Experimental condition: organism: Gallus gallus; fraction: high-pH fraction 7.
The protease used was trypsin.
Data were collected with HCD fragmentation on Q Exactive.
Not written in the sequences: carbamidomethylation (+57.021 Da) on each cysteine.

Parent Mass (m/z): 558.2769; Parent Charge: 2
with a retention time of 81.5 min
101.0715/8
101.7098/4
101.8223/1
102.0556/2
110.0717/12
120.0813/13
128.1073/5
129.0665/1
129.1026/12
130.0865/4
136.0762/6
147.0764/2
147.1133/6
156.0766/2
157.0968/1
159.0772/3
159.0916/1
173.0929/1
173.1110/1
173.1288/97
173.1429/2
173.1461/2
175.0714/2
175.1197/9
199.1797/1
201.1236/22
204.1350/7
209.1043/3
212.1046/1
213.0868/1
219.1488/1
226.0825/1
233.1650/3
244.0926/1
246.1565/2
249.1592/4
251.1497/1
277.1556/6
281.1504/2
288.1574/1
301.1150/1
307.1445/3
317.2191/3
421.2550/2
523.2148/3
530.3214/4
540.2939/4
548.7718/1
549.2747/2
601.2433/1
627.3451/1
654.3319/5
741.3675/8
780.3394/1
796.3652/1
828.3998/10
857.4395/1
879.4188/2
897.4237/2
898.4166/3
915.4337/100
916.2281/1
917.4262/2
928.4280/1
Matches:
  TVSSSNFFAR: 99%
Mods: none | Chemical formula: C49H74N14O16 | Theoretical neutral mass: 1114.5407 Da | Precursor error: -1.3 ppm | Share of listed intensity explained: 67% | Backbone bonds with an ion: 7 of 9 | Protein match: DNA mismatch repair protein Msh6 (MSH6, E1BYJ2)
Ions assigned: {"Imm-F": 120.0813, "internal-SS-CO": 147.0764, "a2": 173.1288, "internal-SS": 175.0714, "y1": 175.1197, "b2": 201.1236, "y2": 246.1565, "b3": 288.1574, "y4": 540.2939, "p-H2O^2": 549.2747, "y5": 654.3319, "y6": 741.3675, "y7": 828.3998, "y8-H2O": 897.4237, "y8-NH3": 898.4166, "y8": 915.4337}